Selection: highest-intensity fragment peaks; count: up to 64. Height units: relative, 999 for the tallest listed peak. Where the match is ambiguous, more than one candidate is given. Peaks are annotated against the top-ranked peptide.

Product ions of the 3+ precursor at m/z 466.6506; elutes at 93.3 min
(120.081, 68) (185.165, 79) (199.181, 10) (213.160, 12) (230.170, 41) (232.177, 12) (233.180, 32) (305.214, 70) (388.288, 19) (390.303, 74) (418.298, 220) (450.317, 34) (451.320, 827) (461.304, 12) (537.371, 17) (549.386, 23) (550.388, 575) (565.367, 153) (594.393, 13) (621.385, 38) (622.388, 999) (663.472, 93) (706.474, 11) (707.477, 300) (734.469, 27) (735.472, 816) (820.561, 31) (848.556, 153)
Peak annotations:
451.320 y1 +K[TMTpro]
550.388 y2 +V
663.472 y3 +L
418.298 b1 +[TMTpro]-L
565.367 b2 +F
622.388 b3 +G
735.472 b4 +L
848.556 b5 +L
390.303 a1
537.371 a2
594.393 a3
707.477 a4
820.561 a5
185.165 int LV-CO
213.160 int LV
120.081 imm(F)
305.214 cleaved tag
First choice: [TMTpro]-LFGLLVK[TMTpro], probability 0.99
PTMs: a TMTpro tag on the N-terminus and a TMTpro tag on K7
Elemental formula: C56[13C]14H118N10[15N]4O14
Share of listed intensity explained: 95%
Backbone bonds with an ion: 6 of 6
Residues whose order the peaks leave open: none

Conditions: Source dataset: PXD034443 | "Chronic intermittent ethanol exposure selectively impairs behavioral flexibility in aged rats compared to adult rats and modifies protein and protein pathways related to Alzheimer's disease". Sample: Rattus norvegicus. Conditions of this sample: material: hippocampus; time: aged (70 weeks old at start); tmt mix: ethanol gavage and water gavage rats; fraction: 10. Digestion protease: trypsin. Instrument for these spectra: Q Exactive HF.